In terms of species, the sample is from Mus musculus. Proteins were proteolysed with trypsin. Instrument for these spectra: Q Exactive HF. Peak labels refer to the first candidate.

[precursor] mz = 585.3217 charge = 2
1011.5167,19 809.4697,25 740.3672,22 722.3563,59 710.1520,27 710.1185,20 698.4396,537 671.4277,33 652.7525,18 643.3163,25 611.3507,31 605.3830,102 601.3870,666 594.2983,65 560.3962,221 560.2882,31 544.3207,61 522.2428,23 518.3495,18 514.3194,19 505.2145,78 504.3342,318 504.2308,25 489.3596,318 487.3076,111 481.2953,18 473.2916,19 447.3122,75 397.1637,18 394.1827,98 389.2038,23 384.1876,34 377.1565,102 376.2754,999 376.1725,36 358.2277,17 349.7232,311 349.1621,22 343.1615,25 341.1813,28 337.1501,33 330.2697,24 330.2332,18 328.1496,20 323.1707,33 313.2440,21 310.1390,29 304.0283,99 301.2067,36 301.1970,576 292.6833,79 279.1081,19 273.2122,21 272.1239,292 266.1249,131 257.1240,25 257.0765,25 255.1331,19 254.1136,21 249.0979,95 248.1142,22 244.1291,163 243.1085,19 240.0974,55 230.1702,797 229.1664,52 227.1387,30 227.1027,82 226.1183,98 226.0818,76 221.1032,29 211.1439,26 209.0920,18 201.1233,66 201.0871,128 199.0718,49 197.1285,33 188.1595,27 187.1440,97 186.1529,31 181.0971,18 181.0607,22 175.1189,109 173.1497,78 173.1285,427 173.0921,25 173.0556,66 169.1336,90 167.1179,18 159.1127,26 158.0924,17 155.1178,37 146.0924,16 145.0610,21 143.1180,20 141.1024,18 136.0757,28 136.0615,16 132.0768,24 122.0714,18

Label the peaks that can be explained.
376.28 [y1] | 504.33 [y2] | 601.39 [y3] | 698.44 [y4] | 349.72 [y4²⁺] | 173.06 [b2] | 272.12 [b3] | 343.16 [b4] | 487.31 [y2-NH3] | 809.47 [y5-H2O] | 254.11 [b3-H2O] | 145.06 [a2] | 244.13 [a3] | 323.17 [int. PPQ] | 230.17 [whole tag]

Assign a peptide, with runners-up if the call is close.
DGVAEPPQK(+229.16) (firm, 99%)